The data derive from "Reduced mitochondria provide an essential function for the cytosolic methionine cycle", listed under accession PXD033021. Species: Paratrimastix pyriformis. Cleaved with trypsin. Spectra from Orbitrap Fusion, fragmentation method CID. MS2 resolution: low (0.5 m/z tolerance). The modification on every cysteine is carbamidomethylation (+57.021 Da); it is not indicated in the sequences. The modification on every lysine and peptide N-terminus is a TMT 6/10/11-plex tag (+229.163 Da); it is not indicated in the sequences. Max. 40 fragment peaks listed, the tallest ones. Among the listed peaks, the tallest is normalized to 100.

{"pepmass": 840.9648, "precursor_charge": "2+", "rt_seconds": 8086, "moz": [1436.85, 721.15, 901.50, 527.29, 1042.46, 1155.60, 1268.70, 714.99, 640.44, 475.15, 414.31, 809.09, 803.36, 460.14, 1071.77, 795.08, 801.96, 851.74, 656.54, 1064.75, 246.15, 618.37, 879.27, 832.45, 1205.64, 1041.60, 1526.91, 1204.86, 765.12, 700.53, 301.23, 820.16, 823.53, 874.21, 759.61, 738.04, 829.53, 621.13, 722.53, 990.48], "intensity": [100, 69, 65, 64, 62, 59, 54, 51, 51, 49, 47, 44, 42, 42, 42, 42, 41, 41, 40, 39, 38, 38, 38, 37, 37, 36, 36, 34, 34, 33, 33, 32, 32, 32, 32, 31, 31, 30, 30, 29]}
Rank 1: AILIYMETVGDAR
Reliability: very strong
Other possibilities: nothing close
Modified residues: only the fixed ones | Share of listed intensity explained: 18% | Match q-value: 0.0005 | Protein: Acetyl-CoA synthetase (PAPYR_6378, A0ABQ8UIG0) | Taxon: Paratrimastix pyriformis | Stretches of unproven order: Y5-E7, T8-D11, A12-R13
Identified fragments: {"y2": 246.15, "b1": 301.23, "b2": 414.31, "b3": 527.29, "y6": 618.37, "b4": 640.44, "y9": 1041.60}